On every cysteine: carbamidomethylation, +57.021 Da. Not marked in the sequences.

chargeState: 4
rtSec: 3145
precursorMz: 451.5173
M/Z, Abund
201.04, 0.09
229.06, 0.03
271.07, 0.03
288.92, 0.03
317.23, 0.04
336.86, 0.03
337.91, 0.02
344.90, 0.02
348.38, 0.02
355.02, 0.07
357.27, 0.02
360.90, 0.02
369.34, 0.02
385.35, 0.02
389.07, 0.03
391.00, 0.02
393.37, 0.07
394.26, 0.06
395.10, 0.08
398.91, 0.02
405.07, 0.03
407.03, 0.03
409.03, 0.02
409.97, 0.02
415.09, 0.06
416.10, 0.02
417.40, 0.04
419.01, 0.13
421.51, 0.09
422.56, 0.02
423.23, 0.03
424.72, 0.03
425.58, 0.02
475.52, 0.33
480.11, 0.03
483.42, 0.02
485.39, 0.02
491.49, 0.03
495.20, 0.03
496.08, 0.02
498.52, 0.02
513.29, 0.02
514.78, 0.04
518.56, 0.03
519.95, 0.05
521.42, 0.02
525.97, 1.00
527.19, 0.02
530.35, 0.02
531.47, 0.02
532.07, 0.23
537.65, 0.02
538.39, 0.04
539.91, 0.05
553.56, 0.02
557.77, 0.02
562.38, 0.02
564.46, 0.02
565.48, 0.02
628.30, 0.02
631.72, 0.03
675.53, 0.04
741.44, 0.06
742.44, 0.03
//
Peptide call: DLPKSSIIIVKNKNPH
Match confidence: 99%
Modified residues: none | Molecular formula: C81H139N23O23 | Intensity explained: 56% | Protein's organism: Schizosaccharomyces pombe | Order taken from the database: D1-L2, P3-S5, I9-N12, K13-H16
Peak labels:
201.04	a2
229.06	b2
419.01	y7 2+ or b8-H2O 2+
421.51	y11 3+
475.52	y8 2+
495.20	y4
525.97	y14 3+
532.07	y9 2+
628.30	b6
741.44	b7
742.44	b7 iso1

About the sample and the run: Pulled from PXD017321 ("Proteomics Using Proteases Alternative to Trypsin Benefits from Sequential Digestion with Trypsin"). The sample derives from Schizosaccharomyces pombe OY26. Sample details: strain: oy26; material: whole cell lysate; extract: in-gel digest with AspN. Digestion enzyme: Asp-N. Measured on LTQ Orbitrap Elite (CID). Low-resolution MS/MS; allow 0.5 m/z on fragment masses.